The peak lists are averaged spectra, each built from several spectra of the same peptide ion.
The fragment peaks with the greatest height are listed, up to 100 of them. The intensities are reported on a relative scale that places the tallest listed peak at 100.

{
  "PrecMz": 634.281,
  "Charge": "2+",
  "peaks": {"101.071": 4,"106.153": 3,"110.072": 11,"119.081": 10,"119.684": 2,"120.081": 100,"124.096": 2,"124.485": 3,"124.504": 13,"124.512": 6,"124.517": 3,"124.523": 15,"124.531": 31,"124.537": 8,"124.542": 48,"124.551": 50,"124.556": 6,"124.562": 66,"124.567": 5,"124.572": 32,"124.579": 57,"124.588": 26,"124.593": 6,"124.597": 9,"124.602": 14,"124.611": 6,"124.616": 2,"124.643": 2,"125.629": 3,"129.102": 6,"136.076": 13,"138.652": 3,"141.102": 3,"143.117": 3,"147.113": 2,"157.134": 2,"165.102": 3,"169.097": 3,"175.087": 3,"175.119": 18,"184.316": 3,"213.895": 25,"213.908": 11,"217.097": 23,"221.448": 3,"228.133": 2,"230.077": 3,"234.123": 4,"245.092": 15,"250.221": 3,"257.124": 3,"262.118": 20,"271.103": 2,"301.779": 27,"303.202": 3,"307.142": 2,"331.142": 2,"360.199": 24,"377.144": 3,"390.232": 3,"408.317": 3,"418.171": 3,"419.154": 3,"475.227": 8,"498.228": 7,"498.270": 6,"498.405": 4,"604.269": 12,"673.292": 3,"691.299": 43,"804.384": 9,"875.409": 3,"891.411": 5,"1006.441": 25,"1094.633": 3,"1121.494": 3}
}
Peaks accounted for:
| m/z | ion |
|---|---|
| 175.12 | y1 +R |
| 360.20 | y3 +GQ |
| 475.23 | y4 +D |
| 604.27 | y5 +E |
| 691.30 | y6 +S |
| 804.38 | y7 +L |
| 891.41 | y8 +S |
| 1006.44 | y9 +S[+27.9949] |
| 262.12 | b2 +FN |
| 377.14 | b3 +S[+27.9949] |
| 673.29 | y6-H2O |
| 245.09 | b2-NH3 |
| 234.12 | a2 |
| 101.07 | imm(Q) |
| 120.08 | imm(F) |
Candidate peptides: {"FNS[+27.9949]SLSEDGQR": 0.95}
Calculated mass: 1266.5477 Da | Intensity explained: 32% | Protein match: Dihydrolipoyllysine-residue acetyltransferase component of pyruvate dehydrogenase complex (aceF, P06959)

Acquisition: Sampled organism(s): Escherichia coli. The method of fragmentation was HCD.